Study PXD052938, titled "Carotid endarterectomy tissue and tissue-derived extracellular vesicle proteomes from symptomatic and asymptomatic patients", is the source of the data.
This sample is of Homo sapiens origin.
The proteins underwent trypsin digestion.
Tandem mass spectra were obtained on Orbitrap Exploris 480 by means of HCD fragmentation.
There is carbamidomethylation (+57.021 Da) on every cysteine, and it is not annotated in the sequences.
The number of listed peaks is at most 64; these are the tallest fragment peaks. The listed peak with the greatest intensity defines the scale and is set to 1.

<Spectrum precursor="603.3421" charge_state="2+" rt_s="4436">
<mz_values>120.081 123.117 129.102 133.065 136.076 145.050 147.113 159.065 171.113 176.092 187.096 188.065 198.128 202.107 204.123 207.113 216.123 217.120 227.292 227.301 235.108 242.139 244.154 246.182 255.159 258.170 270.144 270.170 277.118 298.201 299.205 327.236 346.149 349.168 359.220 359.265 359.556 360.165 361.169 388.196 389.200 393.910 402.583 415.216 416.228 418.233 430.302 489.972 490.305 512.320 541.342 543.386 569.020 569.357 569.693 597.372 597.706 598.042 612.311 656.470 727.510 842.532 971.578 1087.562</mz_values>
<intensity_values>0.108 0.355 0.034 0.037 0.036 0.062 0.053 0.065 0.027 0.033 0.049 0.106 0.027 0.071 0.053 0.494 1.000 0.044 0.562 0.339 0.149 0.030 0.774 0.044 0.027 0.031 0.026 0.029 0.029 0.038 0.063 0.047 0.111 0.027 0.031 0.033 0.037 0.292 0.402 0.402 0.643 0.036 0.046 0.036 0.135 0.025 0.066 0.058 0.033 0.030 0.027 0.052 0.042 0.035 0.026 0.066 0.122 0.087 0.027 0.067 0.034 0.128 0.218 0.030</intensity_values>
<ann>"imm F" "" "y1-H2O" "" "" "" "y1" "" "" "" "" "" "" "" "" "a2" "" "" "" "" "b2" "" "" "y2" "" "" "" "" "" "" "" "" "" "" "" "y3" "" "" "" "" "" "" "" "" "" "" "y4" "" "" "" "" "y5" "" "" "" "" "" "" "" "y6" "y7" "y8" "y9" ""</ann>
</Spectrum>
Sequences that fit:
#1 SFEDALLAIVK - very high, 99%
Chemical formula: C56H92N12O17 | Backbone bonds with an ion: 9 of 10 | Source protein: Annexin A4 (ANXA4, P09525) | Residues: 231-241 | Species: Homo sapiens | Specificity: one end was not made by the enzyme | Residues the ladder does not order: S1-F2